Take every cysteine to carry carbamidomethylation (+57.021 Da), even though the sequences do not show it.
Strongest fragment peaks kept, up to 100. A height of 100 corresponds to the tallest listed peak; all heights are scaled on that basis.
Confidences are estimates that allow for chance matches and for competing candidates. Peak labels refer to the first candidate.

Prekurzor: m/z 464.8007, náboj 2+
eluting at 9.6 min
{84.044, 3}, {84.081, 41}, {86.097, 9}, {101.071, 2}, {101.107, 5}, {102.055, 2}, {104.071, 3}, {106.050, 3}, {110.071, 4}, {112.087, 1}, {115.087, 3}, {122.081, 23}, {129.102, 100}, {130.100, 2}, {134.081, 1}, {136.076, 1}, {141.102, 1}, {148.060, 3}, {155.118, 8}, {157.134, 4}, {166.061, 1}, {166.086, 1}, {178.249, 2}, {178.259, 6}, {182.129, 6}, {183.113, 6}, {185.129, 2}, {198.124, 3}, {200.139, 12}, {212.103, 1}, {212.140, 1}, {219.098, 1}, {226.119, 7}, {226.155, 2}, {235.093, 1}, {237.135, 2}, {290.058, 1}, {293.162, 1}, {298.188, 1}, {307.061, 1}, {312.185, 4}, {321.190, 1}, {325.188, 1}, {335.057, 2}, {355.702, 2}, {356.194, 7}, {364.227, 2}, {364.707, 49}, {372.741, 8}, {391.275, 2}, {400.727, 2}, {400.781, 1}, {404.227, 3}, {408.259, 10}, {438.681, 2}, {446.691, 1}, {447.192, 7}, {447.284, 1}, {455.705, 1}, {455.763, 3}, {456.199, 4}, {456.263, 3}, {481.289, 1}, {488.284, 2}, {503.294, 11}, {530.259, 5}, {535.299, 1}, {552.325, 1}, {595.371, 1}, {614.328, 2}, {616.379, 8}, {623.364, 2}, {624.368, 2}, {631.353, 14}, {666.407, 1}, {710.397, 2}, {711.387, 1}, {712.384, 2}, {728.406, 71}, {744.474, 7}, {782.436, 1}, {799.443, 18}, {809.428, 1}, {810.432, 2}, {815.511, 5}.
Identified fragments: y1 at 148.060; y2 at 219.098; y4 at 488.284; y5 at 616.379; y6 at 744.474; y6++ at 372.741; y7 at 815.511; y7++ at 408.259; b2 at 185.129; b7++ at 391.275; y6-NH3++ at 364.227; a2 at 157.134; imm E-H2O at 84.044; imm K-NH3 at 84.081; imm L/I at 86.097; imm K at 101.107; imm E at 102.055; imm R-NH3 at 112.087
Possible sequences:
1. LAKKRLAE [90%]
Calculated monoisotopic mass: 927.5866 Da | Precursor mass error: +0.3 ppm | Matched intensity: 21% | Bond coverage: 6 of 7 | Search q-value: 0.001 | Source protein: Putative RNA-binding protein Luc7-like 1 (LUC7L, Q9NQ29) | Protein's organism: Homo sapiens | Observed mass: 927.587 Da

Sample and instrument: The sample is from Homo sapiens. The sample: material: cell lysate affinity pull-down; extract: anti-HA pull-down. Protease for the digest: Glu-C. Spectra from Orbitrap Fusion Lumos, fragmentation method HCD.